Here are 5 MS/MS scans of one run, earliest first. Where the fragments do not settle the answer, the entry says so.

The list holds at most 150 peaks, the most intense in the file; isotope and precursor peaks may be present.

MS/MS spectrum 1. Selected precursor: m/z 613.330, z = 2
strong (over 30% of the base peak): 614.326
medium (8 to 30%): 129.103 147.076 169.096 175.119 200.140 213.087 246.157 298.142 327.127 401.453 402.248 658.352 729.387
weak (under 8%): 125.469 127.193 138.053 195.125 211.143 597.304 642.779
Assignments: 175.119 is y1+ +R, 246.157 is y2+ +A, 658.352 is y6+, 729.387 is y7+ +A, 169.096 is b2+ +AP, 298.142 is int. PAE
Top hit: APAEKAPLSDAR
How sure: fairly high

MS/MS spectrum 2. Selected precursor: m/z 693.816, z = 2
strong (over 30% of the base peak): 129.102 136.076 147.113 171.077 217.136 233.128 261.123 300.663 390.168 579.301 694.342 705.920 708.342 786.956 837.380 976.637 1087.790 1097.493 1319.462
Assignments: 147.113 is y1+ +K, 579.301 is y5+, 708.342 is y6+ +E, 837.380 is y7+ +E, 1097.493 is y9+ +PY, 129.102 is y1-H2O+, 171.077 is b2-H2O+, 233.128 is int. PY-CO, 261.123 is int. PY, 390.168 is int. PYE, 136.076 is immonium Y
Top hit: TSTPYEETETTK
How sure: fairly high

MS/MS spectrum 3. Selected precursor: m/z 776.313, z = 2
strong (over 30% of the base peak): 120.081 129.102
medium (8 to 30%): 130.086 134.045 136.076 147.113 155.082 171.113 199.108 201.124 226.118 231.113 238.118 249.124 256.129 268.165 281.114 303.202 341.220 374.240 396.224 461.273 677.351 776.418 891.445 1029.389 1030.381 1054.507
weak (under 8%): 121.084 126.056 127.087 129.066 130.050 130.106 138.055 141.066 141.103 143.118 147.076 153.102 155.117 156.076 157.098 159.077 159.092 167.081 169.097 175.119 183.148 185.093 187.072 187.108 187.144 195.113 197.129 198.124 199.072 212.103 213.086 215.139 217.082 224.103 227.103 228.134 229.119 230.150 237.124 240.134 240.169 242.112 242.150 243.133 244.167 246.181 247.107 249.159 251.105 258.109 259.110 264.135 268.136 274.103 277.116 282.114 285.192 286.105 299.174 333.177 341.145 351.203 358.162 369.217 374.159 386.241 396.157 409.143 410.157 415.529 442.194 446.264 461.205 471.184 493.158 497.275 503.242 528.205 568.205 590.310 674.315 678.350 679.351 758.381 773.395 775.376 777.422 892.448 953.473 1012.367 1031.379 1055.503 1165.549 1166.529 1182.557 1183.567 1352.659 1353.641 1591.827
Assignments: 134.045 is y1+ +D, 281.114 is y2+ +F, 410.157 is y3+ +E, 155.082 is b2+ +GP, 242.112 is b3+ +S, 528.205 is b6+ +GND, 1029.389 is b12+, 224.103 is b3-H2O+, 568.205 is b7-NH3+, 1012.367 is b12-NH3+, 127.087 is a2+, 274.103 is int. SAD, 358.162 is int. DIE, 471.184 is int. PSGND, 120.081 is immonium F, 121.084 is immonium F M+1, 282.114 is y2+ M+1
Top hit: GPSGNDGGNSADIEFD
How sure: medium

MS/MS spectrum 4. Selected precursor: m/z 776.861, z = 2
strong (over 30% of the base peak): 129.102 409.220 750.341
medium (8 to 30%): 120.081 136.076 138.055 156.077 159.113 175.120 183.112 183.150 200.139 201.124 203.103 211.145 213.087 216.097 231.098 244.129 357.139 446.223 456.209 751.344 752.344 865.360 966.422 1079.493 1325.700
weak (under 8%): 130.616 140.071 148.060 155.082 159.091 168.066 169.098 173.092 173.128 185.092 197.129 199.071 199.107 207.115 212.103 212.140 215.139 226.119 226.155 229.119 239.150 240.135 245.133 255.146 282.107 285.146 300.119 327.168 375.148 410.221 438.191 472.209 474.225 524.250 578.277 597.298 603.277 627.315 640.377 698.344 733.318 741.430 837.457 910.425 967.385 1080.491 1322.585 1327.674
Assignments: 409.220 is y3+ +SRF, 524.250 is y4+ +D, 750.341 is y6+ +PE, 865.360 is y7+ +D, 966.422 is y8+ +T, 1079.493 is y9+ +I, 231.098 is b2+ +TE, 375.148 is b4+ +SG, 474.225 is b5+ +V, 733.318 is y6-NH3+, 213.087 is b2-H2O+, 300.119 is b3-H2O+, 357.139 is b4-H2O+, 456.209 is b5-H2O+, 203.103 is a2+, 446.223 is a5+, 197.129 is int. IT-H2O, 215.139 is int. IT, 226.119 is int. SGV-H2O, 244.129 is int. SGV, 120.081 is immonium F, 245.133 is int. SGV M+1, 410.221 is y3+ M+1, 751.344 is y6+ M+1, 752.344 is y6+ M+2, 1080.491 is y9+ M+1
Top hit: TESGVITDPEDSRF
How sure: high

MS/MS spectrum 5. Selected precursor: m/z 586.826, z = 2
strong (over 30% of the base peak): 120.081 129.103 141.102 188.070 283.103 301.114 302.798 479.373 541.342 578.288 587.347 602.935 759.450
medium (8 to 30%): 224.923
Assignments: 541.342 is y5+, 759.450 is y7+ +FA, 301.114 is b3+ +EGN, 283.103 is b3-H2O+, 120.081 is immonium F
Top hit: EGNIFAPVVAR
How sure: fairly high

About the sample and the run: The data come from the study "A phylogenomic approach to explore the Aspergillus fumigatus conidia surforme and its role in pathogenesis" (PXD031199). Enzyme used for proteolysis: trypsin. Instrument of acquisition: Q Exactive HF.